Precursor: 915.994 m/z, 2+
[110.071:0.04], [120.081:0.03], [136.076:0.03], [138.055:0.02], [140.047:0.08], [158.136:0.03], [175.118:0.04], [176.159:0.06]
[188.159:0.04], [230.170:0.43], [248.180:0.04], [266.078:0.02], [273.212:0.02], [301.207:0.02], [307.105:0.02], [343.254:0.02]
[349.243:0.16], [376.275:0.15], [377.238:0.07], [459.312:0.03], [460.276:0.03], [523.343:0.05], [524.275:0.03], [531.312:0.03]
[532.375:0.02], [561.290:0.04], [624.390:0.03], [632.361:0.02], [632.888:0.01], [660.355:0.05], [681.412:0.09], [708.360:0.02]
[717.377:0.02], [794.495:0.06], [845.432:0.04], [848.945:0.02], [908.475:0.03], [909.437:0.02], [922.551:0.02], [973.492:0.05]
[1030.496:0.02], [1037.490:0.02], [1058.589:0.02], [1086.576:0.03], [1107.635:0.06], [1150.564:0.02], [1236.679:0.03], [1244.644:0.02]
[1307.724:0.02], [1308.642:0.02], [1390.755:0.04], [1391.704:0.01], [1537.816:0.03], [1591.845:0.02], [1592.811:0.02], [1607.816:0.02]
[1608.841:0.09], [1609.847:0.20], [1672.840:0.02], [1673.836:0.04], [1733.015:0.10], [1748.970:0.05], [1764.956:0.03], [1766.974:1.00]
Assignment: [+229.1629]-FM[+15.9949]AEGQQLGTFK[+229.1629] [very high]
PTMs: a TMT 6/10/11-plex tag on the N-terminus, oxidation on M2 and a TMT 6/10/11-plex tag on K12
Calculated monoisotopic mass: 1829.9752 Da
Explained intensity: 41%
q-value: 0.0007
Marked peaks: y1 +K[+229.1629] at 376.275, y2 +F at 523.343, y3 +T at 624.390, y4 +G at 681.412, y5 +L at 794.495, y6 +Q at 922.551, y8 +GQ at 1107.635, y9 +E at 1236.679, y10 +A at 1307.724, b1 +[+229.1629]-F at 377.238, b2 +M[+15.9949] at 524.275, b6 at 909.437, b7 +Q at 1037.490, b8 +L at 1150.564, b10 +GT at 1308.642, y11-CH4SO at 1390.755, b2-CH4SO at 460.276, b3-CH4SO at 531.312, b4-CH4SO at 660.355, b5-CH4SO at 717.377, b6-CH4SO at 845.432, b7-CH4SO at 973.492, b8-CH4SO at 1086.576, b10-CH4SO at 1244.644, a1 at 349.243, immonium F at 120.081, tag ion at 230.170

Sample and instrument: The sample was obtained from Nematostella vectensis. The sample: material: decellularized mesoglea (extracellular matrix). Cleaved with trypsin. The instrument in this experiment was Q Exactive.